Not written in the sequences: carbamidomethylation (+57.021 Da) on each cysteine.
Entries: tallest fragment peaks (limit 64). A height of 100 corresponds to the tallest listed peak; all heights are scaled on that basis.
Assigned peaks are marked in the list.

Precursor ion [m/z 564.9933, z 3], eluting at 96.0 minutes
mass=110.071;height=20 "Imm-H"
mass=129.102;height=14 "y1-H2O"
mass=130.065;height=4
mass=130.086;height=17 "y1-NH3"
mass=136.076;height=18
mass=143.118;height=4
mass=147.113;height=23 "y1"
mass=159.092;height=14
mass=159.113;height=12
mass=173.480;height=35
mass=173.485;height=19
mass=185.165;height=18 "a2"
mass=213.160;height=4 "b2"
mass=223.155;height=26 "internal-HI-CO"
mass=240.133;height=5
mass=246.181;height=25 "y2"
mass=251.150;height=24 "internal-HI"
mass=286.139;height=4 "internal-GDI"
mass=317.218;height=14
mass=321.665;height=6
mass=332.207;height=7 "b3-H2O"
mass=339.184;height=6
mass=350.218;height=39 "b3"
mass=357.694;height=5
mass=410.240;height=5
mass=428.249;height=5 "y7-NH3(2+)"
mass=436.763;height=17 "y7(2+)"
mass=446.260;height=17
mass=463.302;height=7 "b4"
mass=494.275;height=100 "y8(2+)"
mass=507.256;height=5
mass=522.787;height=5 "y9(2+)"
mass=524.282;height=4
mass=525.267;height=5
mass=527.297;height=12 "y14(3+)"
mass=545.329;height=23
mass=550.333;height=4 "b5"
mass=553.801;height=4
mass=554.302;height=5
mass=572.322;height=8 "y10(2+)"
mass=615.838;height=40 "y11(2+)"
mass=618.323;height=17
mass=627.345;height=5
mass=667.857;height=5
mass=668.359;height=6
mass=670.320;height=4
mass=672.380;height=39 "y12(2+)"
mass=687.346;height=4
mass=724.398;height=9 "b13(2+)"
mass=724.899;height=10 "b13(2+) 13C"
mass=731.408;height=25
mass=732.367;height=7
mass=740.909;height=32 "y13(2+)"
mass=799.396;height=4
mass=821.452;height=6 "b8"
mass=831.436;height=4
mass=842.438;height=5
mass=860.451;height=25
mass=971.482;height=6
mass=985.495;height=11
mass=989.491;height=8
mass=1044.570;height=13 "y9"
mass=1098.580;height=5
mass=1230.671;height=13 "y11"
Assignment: LVHISVGDILRDEVK
Est. probability: 99%
Modifications: none; Theoretical neutral mass: 1691.9570 Da; Precursor error: +0.6 ppm; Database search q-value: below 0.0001; Taxon: Chlamydomonas reinhardtii; Measured neutral mass: 1691.958 Da; Stretches of unproven order: I9-E13
Apparently also in the isolation window: EKGLNYEEWVEGLK (3+), giving y3 317.218, y4 446.260, y5 545.329, y6 731.408, y7 860.451, y8 989.491

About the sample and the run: Species: Chlamydomonas reinhardtii. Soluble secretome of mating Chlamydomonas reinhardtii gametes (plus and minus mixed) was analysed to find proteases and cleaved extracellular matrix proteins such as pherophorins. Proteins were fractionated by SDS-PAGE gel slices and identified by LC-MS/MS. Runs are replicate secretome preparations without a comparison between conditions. Sample conditions: material: soluble secretome of mating gametes; extract: SDS-PAGE gel slice, tryptic digest. For digestion, trypsin was used. Recorded with HCD fragmentation (instrument: Orbitrap Fusion).